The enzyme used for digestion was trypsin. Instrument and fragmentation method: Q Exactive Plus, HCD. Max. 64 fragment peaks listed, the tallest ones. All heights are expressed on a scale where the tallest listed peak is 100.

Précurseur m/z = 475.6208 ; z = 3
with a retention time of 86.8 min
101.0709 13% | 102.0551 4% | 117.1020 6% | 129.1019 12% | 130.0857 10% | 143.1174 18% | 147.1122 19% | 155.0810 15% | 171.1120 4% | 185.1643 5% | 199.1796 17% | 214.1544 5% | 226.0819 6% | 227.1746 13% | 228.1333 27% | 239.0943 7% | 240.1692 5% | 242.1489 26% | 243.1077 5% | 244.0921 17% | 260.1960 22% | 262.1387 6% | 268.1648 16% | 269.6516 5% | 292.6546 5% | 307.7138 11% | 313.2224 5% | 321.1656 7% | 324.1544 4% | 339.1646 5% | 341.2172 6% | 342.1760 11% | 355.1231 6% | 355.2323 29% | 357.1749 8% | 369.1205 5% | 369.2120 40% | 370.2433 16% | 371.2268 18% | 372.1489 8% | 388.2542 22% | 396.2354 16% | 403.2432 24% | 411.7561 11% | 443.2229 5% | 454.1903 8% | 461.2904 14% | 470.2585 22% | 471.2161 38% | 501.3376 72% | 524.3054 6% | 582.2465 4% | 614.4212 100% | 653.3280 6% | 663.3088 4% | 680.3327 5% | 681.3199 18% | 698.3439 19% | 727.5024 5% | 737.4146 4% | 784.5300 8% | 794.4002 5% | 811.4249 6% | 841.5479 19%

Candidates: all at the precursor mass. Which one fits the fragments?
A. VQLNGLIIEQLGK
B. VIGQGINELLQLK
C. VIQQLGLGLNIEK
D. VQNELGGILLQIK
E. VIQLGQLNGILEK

(D)

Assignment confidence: 0.99
What each peak is:
m/z 147.1122: y1
m/z 260.1960: y2
m/z 388.2542: y3
m/z 501.3376: y4
m/z 614.4212: y5
m/z 307.7138: y5 2+
m/z 727.5024: y6
m/z 784.5300: y7
m/z 841.5479: y8
m/z 228.1333: b2
m/z 342.1760: b3
m/z 471.2161: b4
m/z 698.3439: b7
m/z 811.4249: b8
m/z 129.1019: y1-H2O
m/z 130.0857: y1-NH3
m/z 370.2433: y3-H2O
m/z 371.2268: y3-NH3
m/z 454.1903: b4-NH3
m/z 680.3327: b7-H2O
m/z 681.3199: b7-NH3
m/z 794.4002: b8-NH3
m/z 443.2229: a4
m/z 143.1174: internal LG-CO
m/z 171.1120: internal LG
m/z 199.1796: internal IL-CO
m/z 214.1544: internal LQ-CO
m/z 226.0819: internal NE-H2O
m/z 227.1746: internal IL
m/z 242.1489: internal LQ
m/z 243.1077: internal QN
m/z 244.0921: internal NE
m/z 339.1646: internal NEL-H2O
m/z 341.2172: internal LGGI
m/z 355.2323: internal LLQ
m/z 357.1749: internal NEL
m/z 372.1489: internal QNE
m/z 101.0709: imm. Q
m/z 102.0551: imm. E